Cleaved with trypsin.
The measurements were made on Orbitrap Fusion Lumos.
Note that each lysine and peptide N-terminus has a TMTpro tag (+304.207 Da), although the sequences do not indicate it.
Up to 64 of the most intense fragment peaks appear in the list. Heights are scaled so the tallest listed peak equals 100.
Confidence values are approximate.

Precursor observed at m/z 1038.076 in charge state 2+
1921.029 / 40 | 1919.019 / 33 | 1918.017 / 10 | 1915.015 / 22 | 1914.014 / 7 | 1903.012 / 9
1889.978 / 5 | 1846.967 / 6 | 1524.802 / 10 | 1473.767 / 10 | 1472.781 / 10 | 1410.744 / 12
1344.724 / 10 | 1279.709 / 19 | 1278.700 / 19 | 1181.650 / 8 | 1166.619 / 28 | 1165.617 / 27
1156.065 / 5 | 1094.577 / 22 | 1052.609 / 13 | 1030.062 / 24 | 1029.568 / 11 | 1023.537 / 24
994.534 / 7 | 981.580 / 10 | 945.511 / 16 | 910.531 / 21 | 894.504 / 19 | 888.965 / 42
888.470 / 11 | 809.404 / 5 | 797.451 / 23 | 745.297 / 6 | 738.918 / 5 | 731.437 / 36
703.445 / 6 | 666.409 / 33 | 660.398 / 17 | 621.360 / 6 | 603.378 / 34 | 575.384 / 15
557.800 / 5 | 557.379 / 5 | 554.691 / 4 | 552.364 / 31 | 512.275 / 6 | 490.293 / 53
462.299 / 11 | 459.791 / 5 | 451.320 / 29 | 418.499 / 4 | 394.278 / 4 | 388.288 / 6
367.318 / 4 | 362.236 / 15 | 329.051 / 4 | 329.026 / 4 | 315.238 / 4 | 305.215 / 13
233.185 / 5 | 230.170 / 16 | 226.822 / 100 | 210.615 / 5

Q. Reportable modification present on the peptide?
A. No.

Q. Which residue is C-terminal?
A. Lysine [K].

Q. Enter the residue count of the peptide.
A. Length: 14 residues.

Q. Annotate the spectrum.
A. 305.215 is cleaved tag, 362.236 is b1+, 451.320 is y1+, 462.299 is a2+, 490.293 is b2+, 552.364 is y2+, 575.384 is a3+, 603.378 is b3+, 660.398 is b4+, 666.409 is y3+, 703.445 is a5+, 731.437 is b5+, 797.451 is y4+, 894.504 is b6+, 910.531 is y5+, 981.580 is y6+, 1023.537 is b7+, 1029.568 is prec-NH3++, 1030.062 is prec-NH3++ 13C, 1052.609 is y7+, 1094.577 is b8+, 1165.617 is b9+, 1166.619 is b9+ 13C, 1181.650 is y8+, 1278.700 is b10+, 1279.709 is b10+ 13C, 1344.724 is y9+, 1472.781 is y11+

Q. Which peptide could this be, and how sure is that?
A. GQIGAYEAALMNTK
Chance of being right: 99%

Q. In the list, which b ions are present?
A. b1, b2, b3, b4, b5, b6, b7, b8, b9 and b10.

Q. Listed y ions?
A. y1, y2, y3, y4, y5, y6, y7, y8, y9 and y11.

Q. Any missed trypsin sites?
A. No.